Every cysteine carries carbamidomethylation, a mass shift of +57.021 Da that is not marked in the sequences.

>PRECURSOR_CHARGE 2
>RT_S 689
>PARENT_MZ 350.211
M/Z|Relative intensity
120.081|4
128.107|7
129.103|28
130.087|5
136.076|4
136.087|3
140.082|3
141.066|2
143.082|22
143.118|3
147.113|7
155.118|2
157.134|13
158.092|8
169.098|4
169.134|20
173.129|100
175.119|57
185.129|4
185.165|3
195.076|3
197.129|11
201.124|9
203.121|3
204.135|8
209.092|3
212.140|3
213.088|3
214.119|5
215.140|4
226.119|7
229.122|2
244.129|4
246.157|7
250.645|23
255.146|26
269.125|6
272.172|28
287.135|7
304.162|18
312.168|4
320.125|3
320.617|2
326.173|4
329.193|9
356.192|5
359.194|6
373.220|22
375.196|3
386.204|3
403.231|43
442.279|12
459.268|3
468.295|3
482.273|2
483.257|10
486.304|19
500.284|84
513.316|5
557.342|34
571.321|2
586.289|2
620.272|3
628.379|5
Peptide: AAALTPR (prob. 50%); else AAAITPR (prob. 50%)
Mass alone cannot separate the I and L versions.
Assignments (best match):
175.119: y1
272.172: y2
373.220: y3
486.304: y4
557.342: y5
628.379: y6
143.082: b2
214.119: b3
158.092: y1-NH3
255.146: y2-NH3
356.192: y3-NH3
468.295: y4-H2O

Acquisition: Organism: Moorella thermoacetica ATCC 39073. The sample: strain: ATCC 39073. Digested with trypsin. The measurements used Orbitrap Fusion Lumos as the mass spectrometer and HCD for fragmentation.